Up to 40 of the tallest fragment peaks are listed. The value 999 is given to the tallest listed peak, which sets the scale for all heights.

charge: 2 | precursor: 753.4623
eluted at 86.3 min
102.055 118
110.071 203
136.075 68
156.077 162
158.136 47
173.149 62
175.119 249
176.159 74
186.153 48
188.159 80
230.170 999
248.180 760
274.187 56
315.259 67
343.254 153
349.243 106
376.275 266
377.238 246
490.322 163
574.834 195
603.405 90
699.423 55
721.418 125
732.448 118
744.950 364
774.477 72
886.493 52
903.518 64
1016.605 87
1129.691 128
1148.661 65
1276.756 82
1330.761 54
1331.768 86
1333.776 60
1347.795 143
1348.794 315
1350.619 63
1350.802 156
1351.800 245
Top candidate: (tmt)-FLIEQNRK(tmt)
Certainty: 0.99
Precursor error: -2.1 ppm
Precursor neutral mass: 1504.910 Da
Interpreted peaks: intact tag (230.170) | p-NH3 2+ (744.950) | y(1) (376.275) | b(1) (377.238) | b(2) (490.322) | y(7) (1129.691) | b(4) (732.448) | immonium E (102.055) | a(1) (349.243) | b(3) (603.405) | y(6) (1016.605) | y(4) (774.477) | y(5) (903.518) | y(5)-NH3 (886.493)

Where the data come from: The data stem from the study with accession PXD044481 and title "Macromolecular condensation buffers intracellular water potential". Source organism: Mus musculus. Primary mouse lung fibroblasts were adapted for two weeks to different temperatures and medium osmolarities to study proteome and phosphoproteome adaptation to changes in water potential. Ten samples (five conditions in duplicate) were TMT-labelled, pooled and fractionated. Experimental condition: material: primary lung fibroblasts; tmt channels: control, hypoosmotic, hyperosmotic, low temperature, high temperature (duplicates) mixed in one run. Proteins were proteolysed with trypsin. Tandem mass spectra were obtained on Q Exactive by means of HCD fragmentation.